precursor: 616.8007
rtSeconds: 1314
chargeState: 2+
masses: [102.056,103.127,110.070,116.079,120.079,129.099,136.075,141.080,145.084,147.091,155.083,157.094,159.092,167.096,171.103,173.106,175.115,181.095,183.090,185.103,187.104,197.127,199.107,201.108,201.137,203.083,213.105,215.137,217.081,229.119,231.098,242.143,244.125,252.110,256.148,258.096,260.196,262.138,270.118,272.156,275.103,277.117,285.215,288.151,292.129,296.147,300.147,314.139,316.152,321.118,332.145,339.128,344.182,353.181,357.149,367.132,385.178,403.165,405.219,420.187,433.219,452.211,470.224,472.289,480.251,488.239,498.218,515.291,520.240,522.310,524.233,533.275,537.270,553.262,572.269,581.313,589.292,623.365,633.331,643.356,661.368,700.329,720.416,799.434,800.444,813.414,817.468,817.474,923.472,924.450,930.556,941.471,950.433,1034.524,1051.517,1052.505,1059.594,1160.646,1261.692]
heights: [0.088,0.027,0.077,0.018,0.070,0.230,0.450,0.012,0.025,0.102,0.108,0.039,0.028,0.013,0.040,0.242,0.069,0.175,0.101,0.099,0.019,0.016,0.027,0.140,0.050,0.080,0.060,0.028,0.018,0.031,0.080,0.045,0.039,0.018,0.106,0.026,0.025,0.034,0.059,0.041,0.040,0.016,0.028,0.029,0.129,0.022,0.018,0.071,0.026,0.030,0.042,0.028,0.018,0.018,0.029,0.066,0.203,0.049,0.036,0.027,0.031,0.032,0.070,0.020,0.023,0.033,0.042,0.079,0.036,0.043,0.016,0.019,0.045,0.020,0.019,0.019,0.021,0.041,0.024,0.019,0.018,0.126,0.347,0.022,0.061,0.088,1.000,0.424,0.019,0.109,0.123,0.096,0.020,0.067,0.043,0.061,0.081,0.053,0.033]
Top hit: YQQLYQFDK
Assignment confidence: 99%
Formula: C58H81N13O17; Error: -0.4 ppm; Explained intensity: 19%; Backbone bonds with an ion: 5 of 8; Measured neutral mass: 1231.587 Da; Stretches of unproven order: Y1-Q2, Q6-F7, D8-K9
Peak annotations:
- imm Y, 136.08
- b2, 292.13
- y5, 700.33
- y7-NH3, 924.45
- y7, 941.47
- y6, 813.41
- imm F, 120.08
- y8-NH3, 1052.51
- b3-NH3, 403.17
- y4, 537.27
- y8-H2O, 1051.52
- b2-NH3, 275.10
- y4-NH3, 520.24
- y2, 262.14
- b3, 420.19
- b4, 533.28
Apparently also in the isolation window: EASDIATTELPPTHPIR, charge 3, m/z 616.66; its peaks: y5 623.37, y6 720.42, y7 817.47, y8 930.56, y9 1059.59, y10 1160.65, y11 1261.69

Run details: Enzymatic digestion was performed using trypsin.